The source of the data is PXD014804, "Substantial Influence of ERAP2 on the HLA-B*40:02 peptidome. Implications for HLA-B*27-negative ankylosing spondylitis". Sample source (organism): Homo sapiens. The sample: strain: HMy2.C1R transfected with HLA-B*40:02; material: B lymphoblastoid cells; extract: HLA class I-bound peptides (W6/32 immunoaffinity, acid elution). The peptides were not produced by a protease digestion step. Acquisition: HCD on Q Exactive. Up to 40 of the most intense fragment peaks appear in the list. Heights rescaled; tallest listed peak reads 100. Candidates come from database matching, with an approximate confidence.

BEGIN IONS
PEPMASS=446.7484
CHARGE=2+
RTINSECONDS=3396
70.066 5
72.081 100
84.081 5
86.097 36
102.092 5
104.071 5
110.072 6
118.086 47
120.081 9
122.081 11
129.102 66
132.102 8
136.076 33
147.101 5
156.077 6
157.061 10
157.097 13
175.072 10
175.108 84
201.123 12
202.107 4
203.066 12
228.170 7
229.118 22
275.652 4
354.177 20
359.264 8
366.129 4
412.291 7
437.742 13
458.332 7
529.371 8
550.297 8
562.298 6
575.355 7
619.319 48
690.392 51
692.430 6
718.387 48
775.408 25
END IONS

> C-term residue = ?
V, valine.

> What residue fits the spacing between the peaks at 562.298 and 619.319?
The peaks are 57.021 apart, matching glycine (G) with residue mass 57.021.

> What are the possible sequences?
  RELYGVGV (almost certain)

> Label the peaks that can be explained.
{"immonium V": 72.08, "immonium L/I": 86.10, "y1": 118.09, "immonium Y": 136.08, "y2-H2O": 157.10, "y2": 175.11, "precursor-H2O²⁺": 437.74, "b4": 562.30, "b5": 619.32, "a6": 690.39, "b6": 718.39, "b7": 775.41}

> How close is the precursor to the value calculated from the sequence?
theoretical_mz=446.7480; error=+0.9 ppm.

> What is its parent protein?
Replication factor C subunit 3 (RFC3, P40938), residues 57 to 64.

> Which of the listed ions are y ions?
y1 and y2.